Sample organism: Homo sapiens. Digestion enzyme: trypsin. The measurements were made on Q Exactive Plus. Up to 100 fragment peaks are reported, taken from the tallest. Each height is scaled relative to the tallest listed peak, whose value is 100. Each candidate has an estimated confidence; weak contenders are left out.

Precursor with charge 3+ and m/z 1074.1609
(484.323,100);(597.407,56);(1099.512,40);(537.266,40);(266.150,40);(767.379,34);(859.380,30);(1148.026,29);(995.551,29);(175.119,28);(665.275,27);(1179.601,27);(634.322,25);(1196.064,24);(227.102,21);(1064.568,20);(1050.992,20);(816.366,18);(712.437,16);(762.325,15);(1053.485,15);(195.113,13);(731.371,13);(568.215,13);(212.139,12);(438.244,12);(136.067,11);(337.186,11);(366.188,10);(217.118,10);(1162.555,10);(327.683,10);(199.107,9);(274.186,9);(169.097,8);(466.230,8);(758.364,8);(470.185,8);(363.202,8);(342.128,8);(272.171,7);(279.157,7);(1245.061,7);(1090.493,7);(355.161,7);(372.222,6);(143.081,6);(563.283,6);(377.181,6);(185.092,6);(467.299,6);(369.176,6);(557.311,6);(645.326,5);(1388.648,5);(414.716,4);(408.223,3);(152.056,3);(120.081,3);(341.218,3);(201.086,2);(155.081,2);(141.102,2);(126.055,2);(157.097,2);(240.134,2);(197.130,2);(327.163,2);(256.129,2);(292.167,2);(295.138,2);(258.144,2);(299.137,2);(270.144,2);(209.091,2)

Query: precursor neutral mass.
Applying (m/z − 1.00728) × 3 yields 3219.461 Da.

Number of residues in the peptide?
It contains 30 residues.

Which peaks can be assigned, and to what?
ion	m/z
y1	175.119
y2	274.186
y4	484.323
y5	597.407
y6	712.437
y9	995.551
y10	1162.555
y14++	816.366
b2	143.081
b4	369.176
b5	466.230
b6	537.266
b7	634.322
b8	731.371
y4-NH3	467.299
y10-H3PO4	1064.568
y11-H3PO4	1179.601
y14-H3PO4++	767.379
y19-H3PO4++	1050.992
y20-H3PO4++	1099.512
int. PA-CO	141.102
int. GP	155.081
int. PA	169.097
int. PP	195.113
int. EP-CO	199.107
int. AE	201.086
int. EP-H2O	209.091
int. EP	227.102
int. PPA	266.150
int. PPP	292.167
int. EDP	342.128
int. PEQ	355.161
int. PPAP	363.202
int. DPEQ	470.185
int. PPAPPP	557.311
int. PPPEED	665.275

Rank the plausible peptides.
1. AAEPPAPPPPPPPEEDPEQDS[Phospho]GPEDLPLVR (99%)

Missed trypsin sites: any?
None present.